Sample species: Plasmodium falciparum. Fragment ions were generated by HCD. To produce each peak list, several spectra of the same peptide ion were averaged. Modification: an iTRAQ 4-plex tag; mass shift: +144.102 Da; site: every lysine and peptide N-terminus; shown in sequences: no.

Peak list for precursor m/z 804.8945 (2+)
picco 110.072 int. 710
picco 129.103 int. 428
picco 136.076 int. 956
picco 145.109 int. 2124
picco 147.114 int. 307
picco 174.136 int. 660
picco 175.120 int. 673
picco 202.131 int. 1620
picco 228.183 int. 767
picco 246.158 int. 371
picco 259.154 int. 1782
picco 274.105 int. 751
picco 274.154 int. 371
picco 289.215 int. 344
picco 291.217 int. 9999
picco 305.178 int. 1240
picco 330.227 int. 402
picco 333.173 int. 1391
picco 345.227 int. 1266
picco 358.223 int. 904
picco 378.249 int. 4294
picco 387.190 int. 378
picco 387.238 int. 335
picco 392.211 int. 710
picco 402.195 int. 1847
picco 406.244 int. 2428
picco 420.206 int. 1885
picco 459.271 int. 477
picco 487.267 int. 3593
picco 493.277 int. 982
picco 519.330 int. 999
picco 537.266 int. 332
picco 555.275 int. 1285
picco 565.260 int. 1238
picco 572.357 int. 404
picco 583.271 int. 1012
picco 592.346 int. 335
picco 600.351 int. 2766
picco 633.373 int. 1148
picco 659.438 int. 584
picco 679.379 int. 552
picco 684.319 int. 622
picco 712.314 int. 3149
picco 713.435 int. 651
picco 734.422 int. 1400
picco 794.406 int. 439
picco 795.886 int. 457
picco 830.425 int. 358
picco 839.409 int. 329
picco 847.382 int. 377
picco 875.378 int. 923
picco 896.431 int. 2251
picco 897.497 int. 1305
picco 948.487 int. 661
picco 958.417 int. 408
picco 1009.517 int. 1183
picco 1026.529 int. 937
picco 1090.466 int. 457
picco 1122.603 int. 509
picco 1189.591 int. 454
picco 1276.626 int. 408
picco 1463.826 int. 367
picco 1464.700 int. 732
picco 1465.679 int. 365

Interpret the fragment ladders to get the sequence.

The precursor at m/z 804.8945 with charge 2+ has a neutral mass of 1607.774 Da.

y ladder as read from the C-terminus, with water plus a proton (19.018) as the base:
y1 291.217: +272.199 = K(+144.10)
y2 406.244: +115.027 = D
y3 519.330: +113.086 = L/I
y4 633.373: +114.043 = N
y5 734.422: +101.049 = T
y7 1026.529: +292.107 = a gap that could be E + Y
y8 1189.591: +163.062 = Y
y9 1276.626: +87.035 = S
From the final y ion to the full peptide (MH+): 332.16 = a gap that could be G + M, after taking off the terminal +144.10

Series: b; read from: N-terminus; start: a proton (1.007):
b1 202.131: +201.124 = G with the terminal +144.10
b2 333.173: +131.042 = M
b3 420.206: +87.033 = S
b4 583.271: +163.065 = Y
b5 712.314: +129.043 = E
b6 875.378: +163.064 = Y
b8 1090.466: +215.088 = a gap that could be N + T, or Q + S
From the last b ion to the whole peptide (MH+ - H2O): 500.31 = an unread stretch

The matching sequence is GMSYEYTNIDK, which has a calculated mass of 1607.774 Da. The mass differences alone cannot distinguish L from I.

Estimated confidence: 0.99
Peak identities: {"y1": 291.217, "b5": 712.314, "y2": 406.244, "cleaved tag": 145.109, "b3": 420.206, "b3-H2O": 402.195, "b1": 202.131, "y5": 734.422, "b2": 333.173, "a4": 555.275, "a2": 305.178, "b4-H2O": 565.260, "y4": 633.373, "b4": 583.271, "y3": 519.330, "Imm-Y": 136.076, "y7": 1026.529, "b6": 875.378, "a3": 392.211, "a1": 174.136, "a5": 684.319, "b8": 1090.466, "y8": 1189.591, "b7-H2O": 958.417, "y9": 1276.626, "a6": 847.382}